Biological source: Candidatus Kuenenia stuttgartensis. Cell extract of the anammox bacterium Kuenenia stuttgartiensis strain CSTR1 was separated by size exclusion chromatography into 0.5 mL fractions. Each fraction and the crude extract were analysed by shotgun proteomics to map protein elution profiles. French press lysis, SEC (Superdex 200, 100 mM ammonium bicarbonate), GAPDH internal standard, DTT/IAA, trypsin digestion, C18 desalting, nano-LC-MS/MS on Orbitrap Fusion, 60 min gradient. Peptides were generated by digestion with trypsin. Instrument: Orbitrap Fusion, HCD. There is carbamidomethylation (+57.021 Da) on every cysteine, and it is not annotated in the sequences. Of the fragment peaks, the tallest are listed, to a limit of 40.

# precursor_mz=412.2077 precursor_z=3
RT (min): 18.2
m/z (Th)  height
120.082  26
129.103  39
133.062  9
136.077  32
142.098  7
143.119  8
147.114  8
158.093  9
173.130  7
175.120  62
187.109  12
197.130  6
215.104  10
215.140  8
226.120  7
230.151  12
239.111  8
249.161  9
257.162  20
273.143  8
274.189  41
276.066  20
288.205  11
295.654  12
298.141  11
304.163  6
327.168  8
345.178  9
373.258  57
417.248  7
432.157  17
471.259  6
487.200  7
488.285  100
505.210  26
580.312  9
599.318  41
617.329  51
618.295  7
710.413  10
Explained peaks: 175.12 = y1 | 274.19 = y2 | 373.26 = y3 | 488.29 = y4 | 617.33 = y5 | 230.15 = b2 | 345.18 = b3 | 505.21 = b4 | 618.30 = b5 | 158.09 = y1-NH3 | 257.16 = y2-NH3 | 471.26 = y4-NH3 | 599.32 = y5-H2O | 327.17 = b3-H2O | 487.20 = b4-H2O | 187.11 = int(DV-CO) | 215.10 = int(DV) | 276.07 = int(DC)
Assignment: TKDCLEDVVR
Probability correct: 99%
Mods: only the fixed ones
Elemental formula: C50H87N15O19S
Calculated monoisotopic mass: 1233.6023 Da
Precursor error: -0.9 ppm
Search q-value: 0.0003
Neutral mass: 1233.601 Da